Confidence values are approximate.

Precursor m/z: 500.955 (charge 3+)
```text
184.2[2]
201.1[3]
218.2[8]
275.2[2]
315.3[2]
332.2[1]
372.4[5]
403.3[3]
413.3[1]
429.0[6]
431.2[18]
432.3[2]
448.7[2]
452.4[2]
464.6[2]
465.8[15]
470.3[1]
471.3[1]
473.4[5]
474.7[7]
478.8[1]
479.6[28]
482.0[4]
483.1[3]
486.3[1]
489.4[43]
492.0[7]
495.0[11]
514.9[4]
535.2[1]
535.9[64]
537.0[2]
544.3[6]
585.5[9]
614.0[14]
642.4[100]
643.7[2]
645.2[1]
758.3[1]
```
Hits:
1) GC(+57.02)GGVITLNRPK(+229.16): almost certain
Chemical formula: C61[13C]4H114N19[15N]O18S; Monoisotopic mass: 1499.8445 Da; Explained intensity: 71%; Bonds covered: 7 of 11; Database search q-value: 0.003; Protein match: 3-hydroxyisobutyryl-CoA hydrolase, mitochondrial (Hibch, Q8QZS1); Taxon: Mus musculus; Neutral mass: 1499.843 Da
Annotation:
473.4: y2
372.4: y4^2
479.6: y6^2
535.9: y7^2
585.5: y8^2
614.0: y9^2
642.4: y10^2
218.2: b2
431.2: b5
544.3: b6
514.9: b10^2
403.3: a5
495.0: p-H2O^3
432.3: b5+i

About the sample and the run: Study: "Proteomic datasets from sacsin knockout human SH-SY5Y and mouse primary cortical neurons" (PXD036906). Origin (species): Mus musculus. Protease for the digest: trypsin. Fragmentation: CID. MS2 resolution: low (0.5 m/z tolerance).